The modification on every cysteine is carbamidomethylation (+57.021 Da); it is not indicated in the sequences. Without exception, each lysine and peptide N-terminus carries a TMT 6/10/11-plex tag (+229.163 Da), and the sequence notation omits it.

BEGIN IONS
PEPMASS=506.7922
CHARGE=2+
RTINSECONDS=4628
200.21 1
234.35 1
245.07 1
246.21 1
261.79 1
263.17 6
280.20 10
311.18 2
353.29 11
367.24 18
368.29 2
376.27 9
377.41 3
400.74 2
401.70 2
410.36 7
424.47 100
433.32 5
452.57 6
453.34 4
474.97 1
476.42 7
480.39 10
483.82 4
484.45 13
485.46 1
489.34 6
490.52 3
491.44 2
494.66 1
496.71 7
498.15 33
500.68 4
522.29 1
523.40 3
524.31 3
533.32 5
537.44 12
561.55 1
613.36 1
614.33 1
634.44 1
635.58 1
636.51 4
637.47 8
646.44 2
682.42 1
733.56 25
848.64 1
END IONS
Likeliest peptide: HLGPVNF (0.99)
Chemical formula: C45[13C]4H74N11[15N]O11 | Calculated monoisotopic mass: 1011.5705 Da | Matched intensity: 64% | From protein: 3-oxoacyl-[acyl-carrier-protein] reductase (Cbr4, Q91VT4)
Assignments:
- 263.17: y2-NH3+
- 280.20: y2+
- 367.24: b1+
- 368.29: b1+ 13C
- 424.47: b6++
- 476.42: y4+
- 480.39: b2+
- 498.15: prec-H2O++
- 533.32: y5+
- 537.44: b3+
- 733.56: b5+

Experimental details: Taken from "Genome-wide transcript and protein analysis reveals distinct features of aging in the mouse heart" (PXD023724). Organism(s): Mus musculus. Sample details: strain: Diversity Outbred; material: heart; mixed in run: 10 mice of ages 6, 12 and 18 months, both sexes. The protease here was trypsin. Acquisition details: instrument Orbitrap Fusion, fragmentation CID. Fragment masses are of low resolution, good to about 0.5 m/z.